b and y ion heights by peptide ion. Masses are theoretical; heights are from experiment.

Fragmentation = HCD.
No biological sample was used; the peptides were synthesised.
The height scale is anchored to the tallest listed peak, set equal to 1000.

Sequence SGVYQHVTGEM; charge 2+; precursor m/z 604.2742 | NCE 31
145.061;180 <b2>
150.058;1000 <y1>
244.129;410 <b3>
279.101;60 <y2>
336.122;60 <y3>
386.193;20 <b7^2+>
407.193;60 <b4>
436.717;30 <b8^2+>
437.170;80 <y4>
465.227;40 <b9^2+>
482.713;30 <y8^2+>
529.749;60 <b10^2+>
535.251;50 <b5>
536.238;30 <y5>
672.310;230 <b6>
673.297;340 <y6>
771.378;340 <b7>
801.356;130 <y7>
872.426;210 <b8>
929.448;160 <b9>
964.419;480 <y8>
1058.490;360 <b10>
1063.488;30 <y9>
1120.509;30 <y10>

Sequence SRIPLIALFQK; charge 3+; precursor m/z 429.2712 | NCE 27
147.113;40 <y1>
227.642;130 <b4^2+>
244.140;30 <b2>
268.166;20 <y4^2+>
275.171;80 <y2>
284.184;30 <b5^2+>
303.684;20 <y5^2+>
340.726;30 <b6^2+>
357.224;340 <b3>
360.226;20 <y6^2+>
376.245;40 <b7^2+>
422.240;300 <y3>
454.277;20 <b4>
535.324;260 <y4>
567.361;1000 <b5>
606.361;600 <y5>
680.445;190 <b6>
719.445;180 <y6>
751.482;100 <b7>
864.567;10 <b8>

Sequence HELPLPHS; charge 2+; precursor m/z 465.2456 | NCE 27
243.109;200 <y2>
267.109;770 <b2>
340.162;830 <y3>
380.193;340 <b3>
412.724;430 <b7^2+>
477.246;70 <b4>
550.298;380 <y5>
590.330;1000 <b5>
663.382;530 <y6>
687.382;450 <b6>
792.425;230 <y7>

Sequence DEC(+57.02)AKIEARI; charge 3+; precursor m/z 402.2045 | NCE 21
132.102;20 <y1>
245.077;150 <b2>
301.187;30 <y5^2+>
359.240;90 <y3>
365.235;70 <y6^2+>
400.753;210 <y7^2+>
405.107;30 <b3>
476.145;20 <b4>
480.768;1000 <y8^2+>
545.290;60 <y9^2+>
601.367;80 <y5>
729.462;20 <y6>

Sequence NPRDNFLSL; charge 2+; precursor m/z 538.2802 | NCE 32
132.102;310 <y1>
212.103;10 <b2>
219.134;680 <y2>
299.141;70 <b5^2+>
332.218;20 <y3>
368.204;20 <b3>
372.675;90 <b6^2+>
472.733;20 <b8^2+>
483.231;50 <b4>
597.274;330 <b5>
744.342;1000 <b6>
857.426;620 <b7>
944.458;160 <b8>
961.510;20 <y8>

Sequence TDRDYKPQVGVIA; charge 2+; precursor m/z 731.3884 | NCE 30
203.139;110 <y2>
217.082;50 <b2>
373.183;50 <b3>
438.714;20 <b7^2+>
458.297;30 <y5>
488.210;100 <b4>
502.743;50 <b8^2+>
552.278;280 <b9^2+>
580.788;280 <b10^2+>
623.351;110 <y11^2+>
630.323;1000 <b11^2+>
651.273;170 <b5>
683.409;160 <y7>
686.865;520 <b12^2+>
779.368;440 <b6>
974.567;20 <y9>
1004.480;100 <b8>
1103.548;30 <b9>
1160.569;40 <b10>
1259.638;50 <b11>

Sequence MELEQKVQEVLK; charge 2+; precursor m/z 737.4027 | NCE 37
147.113;380 <y1>
260.197;330 <y2>
261.090;1000 <b2>
359.265;100 <y3>
374.174;210 <b3>
486.298;20 <y8^2+>
488.308;100 <y4>
503.217;90 <b4>
558.274;20 <b9^2+>
607.361;50 <y10^2+>
616.366;190 <y5>
631.276;60 <b5>
671.882;20 <y11^2+>
715.435;240 <y6>
759.371;30 <b6>
843.530;180 <y7>
858.439;90 <b7>
971.588;90 <y8>
986.498;30 <b8>
1100.631;110 <y9>
1115.540;50 <b9>
1213.715;70 <y10>
1342.758;10 <y11>

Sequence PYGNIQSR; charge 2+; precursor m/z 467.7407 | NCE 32
175.119;80 <y1>
261.123;100 <b2>
262.151;40 <y2>
318.145;40 <b3>
390.210;90 <y3>
432.188;20 <b4>
503.294;70 <y4>
617.337;90 <y5>
674.358;990 <y6>
837.421;1000 <y7>

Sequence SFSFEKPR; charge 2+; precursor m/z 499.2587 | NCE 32
175.119;40 <y1>
235.108;360 <b2>
272.172;160 <y2>
322.140;90 <b3>
338.692;120 <y5^2+>
382.208;410 <y6^2+>
400.267;230 <y3>
455.743;130 <y7^2+>
529.309;340 <y4>
676.378;310 <y5>
763.410;1000 <y6>
910.478;10 <y7>

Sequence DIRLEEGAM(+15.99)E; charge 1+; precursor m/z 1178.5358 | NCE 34
229.118;214 <b2>
295.096;179 <y2>
366.133;71 <y3>
385.219;536 <b3>
498.303;107 <b4>
552.197;71 <y5>
627.346;679 <b5>
756.389;1000 <b6>
813.410;143 <b7>
884.447;250 <b8>
1031.483;107 <b9>
1063.509;893 <y9>